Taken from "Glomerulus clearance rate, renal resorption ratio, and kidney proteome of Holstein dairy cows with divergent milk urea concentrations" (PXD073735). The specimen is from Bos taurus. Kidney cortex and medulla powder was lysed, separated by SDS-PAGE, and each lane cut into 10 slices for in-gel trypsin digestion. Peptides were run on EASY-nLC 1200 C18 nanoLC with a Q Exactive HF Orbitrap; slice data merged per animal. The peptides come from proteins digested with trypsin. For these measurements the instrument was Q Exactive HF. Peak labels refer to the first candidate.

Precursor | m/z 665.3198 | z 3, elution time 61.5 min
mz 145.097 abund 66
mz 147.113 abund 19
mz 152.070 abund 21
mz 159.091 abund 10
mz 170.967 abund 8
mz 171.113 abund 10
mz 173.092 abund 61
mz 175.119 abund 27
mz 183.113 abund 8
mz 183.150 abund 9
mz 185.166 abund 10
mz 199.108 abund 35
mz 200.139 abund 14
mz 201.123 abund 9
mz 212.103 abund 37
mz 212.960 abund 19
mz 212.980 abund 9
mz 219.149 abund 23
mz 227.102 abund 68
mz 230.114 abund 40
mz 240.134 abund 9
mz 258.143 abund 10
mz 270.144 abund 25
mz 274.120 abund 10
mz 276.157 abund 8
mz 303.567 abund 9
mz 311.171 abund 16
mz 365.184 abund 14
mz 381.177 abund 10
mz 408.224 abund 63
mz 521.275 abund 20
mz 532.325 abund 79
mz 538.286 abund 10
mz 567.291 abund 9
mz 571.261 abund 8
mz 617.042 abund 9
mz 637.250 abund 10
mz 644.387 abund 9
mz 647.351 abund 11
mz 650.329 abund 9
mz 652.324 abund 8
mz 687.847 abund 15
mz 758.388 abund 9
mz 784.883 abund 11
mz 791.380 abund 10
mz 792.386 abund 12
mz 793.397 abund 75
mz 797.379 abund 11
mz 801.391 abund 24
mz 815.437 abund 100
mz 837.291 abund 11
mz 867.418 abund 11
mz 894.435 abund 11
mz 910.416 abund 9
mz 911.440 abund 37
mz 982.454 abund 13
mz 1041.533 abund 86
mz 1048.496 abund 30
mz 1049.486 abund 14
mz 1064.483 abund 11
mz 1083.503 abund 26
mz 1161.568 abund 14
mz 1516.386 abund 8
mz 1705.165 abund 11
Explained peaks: 175.119 (y(1)), 650.329 (y(5)), 797.379 (y(6)), 911.440 (y(7)), 1048.496 (y(8)), 1161.568 (y(9)), 687.847 (y(11)^2+), 801.391 (y(13)^2+), 173.092 (b(2)), 230.114 (b(3)), 1083.503 (b(10)), 910.416 (b(16)^2+), 792.386 (y(13)-18^2+), 212.103 (b(3)-18), 145.097 (a(2)), 159.091 (W immonium)
Candidate: TAGYP(ox)NVNIHNFTTSWR (likely, 70%)